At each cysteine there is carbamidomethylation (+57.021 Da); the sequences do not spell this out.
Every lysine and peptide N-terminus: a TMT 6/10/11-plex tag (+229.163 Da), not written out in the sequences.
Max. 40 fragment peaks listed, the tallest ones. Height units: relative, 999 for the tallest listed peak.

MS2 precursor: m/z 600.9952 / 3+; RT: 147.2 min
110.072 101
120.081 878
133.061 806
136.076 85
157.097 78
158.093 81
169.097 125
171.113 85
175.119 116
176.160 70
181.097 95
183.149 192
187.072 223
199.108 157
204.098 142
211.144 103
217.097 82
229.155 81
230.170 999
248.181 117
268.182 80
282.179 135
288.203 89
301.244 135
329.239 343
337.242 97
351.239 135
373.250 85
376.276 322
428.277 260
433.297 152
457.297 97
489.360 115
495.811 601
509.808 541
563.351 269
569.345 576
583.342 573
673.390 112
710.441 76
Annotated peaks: y1+ = 133.061 | y2+ = 204.098 | b3++ = 351.239 | b5++ = 428.277 | b6++ = 509.808 | b7++ = 583.342 | y2-NH3+ = 187.072 | b9-H2O++ = 673.390 | immonium F = 120.081 | immonium Y = 136.076 | tag ion = 230.170
Best match: GGKPGYFPTFSAN
Confidence in the match: secure
Runners-up: nothing close
Modifications: only the fixed ones
Elemental formula: C79[13C]8H127N17[15N]2O22
Monoisotopic mass: 1799.9612 Da
Precursor mass error: +1.4 ppm
Explained intensity: 51%
Bond coverage: 6 of 12
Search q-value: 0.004
Observed mass: 1799.964 Da
Termini: one end was not made by the enzyme
Stretches of unproven order: G1-K3, P4-G5, P8-S11

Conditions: This sample is of Emiliania huxleyi origin. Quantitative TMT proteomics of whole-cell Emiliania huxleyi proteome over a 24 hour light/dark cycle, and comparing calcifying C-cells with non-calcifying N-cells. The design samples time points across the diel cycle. Proteins were proteolysed with trypsin. Mass spectrometer: Q Exactive HF. Fragmentation method: HCD.